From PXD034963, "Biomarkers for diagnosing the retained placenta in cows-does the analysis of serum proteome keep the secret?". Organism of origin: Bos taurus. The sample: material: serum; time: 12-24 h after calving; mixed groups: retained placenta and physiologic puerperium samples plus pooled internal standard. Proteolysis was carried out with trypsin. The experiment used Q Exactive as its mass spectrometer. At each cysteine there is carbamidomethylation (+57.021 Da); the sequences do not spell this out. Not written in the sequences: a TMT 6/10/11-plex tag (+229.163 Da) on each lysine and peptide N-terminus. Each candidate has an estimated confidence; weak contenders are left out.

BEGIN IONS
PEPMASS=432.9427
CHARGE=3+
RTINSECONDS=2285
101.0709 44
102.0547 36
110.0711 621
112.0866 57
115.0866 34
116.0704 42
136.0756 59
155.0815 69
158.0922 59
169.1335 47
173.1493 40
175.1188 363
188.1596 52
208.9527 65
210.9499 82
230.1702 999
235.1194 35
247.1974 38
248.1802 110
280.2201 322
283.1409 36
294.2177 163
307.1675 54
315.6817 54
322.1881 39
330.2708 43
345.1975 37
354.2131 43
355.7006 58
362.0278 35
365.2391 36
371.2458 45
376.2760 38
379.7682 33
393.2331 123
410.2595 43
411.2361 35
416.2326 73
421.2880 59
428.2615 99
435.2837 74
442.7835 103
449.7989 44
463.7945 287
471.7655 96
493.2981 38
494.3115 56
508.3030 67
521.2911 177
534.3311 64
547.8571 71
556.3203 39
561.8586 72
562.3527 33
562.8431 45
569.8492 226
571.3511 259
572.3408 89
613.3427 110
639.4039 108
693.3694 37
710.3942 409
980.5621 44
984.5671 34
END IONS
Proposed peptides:
1. KPGQGPVR 99%
Mass error: -1.3 ppm | Intensity explained: 43% | Bonds covered: 6 of 7 | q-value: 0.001 | From protein: Ig-like domain-containing protein (A0AAA9SGJ8) | Protein positions: 38-45 | Precursor neutral mass: 1295.806 Da | Termini: one end was not made by the enzyme | Residues whose order the peaks leave open: P6-V7
Ions assigned: y1 (175.1188); y4 (428.2615); y5 (556.3203); y6 (613.3427); y7 (710.3942); y7^2+ (355.7006); b1^2+ (294.2177); b4^2+ (435.2837); b5^2+ (463.7945); b7^2+ (561.8586); y1-NH3 (158.0922); y3-NH3 (354.2131); y4-NH3 (411.2361); y7-NH3 (693.3694); internal-PGQ (283.1409); imm(Q) (101.0709); imm(R-NH3) (112.0866); cleaved tag (230.1702)